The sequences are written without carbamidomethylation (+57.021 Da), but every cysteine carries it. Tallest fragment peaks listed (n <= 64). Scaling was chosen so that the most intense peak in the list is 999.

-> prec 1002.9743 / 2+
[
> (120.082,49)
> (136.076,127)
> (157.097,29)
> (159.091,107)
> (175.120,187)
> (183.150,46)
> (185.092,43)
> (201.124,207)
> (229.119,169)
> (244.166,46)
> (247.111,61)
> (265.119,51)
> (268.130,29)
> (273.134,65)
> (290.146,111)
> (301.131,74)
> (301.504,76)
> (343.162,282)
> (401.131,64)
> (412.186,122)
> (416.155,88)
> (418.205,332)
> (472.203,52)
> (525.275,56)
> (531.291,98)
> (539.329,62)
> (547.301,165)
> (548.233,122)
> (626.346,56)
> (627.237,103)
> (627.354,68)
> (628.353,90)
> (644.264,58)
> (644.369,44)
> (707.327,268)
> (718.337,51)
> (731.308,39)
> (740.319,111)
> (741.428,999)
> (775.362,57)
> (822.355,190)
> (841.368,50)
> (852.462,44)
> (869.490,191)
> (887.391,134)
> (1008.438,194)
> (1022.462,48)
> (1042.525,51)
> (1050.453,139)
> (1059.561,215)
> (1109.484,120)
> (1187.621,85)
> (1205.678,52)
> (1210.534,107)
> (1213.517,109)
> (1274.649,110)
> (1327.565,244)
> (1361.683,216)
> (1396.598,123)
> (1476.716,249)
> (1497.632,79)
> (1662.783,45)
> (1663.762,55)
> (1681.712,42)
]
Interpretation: DINWDSSQW[Trp->Kynurenin]QPLIQDR (90%)
Modified residues: oxidation to kynurenine on W9; Molecular formula: C87H129N25O30; Calculated mass: 2003.9337 Da; Matched intensity: 55%; Order not fixed by the main ion series: D1-I2
Peak labels: 159.091 -> imm. W; 175.120 -> y1; 201.124 -> a2; 229.119 -> b2; 273.134 -> int. NW-CO; 290.146 -> y2; 301.131 -> int. NW; 343.162 -> b3; 416.155 -> int. NWD; 418.205 -> y3; 531.291 -> y4; 627.237 -> b5-NH3; 627.354 -> y5-NH3; 644.264 -> b5; 644.369 -> y5; 731.308 -> b6; 741.428 -> y6; 852.462 -> y7-NH3; 869.490 -> y7; 1042.525 -> y8-NH3; 1059.561 -> y8; 1187.621 -> y9; 1274.649 -> y10; 1361.683 -> y11; 1476.716 -> y12; 1662.783 -> y13

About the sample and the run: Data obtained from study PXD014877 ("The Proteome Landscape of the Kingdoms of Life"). Conditions of this sample: organism: Gallus gallus; fraction: high-pH fraction 7. Digest: trypsin. These are HCD spectra acquired on Q Exactive.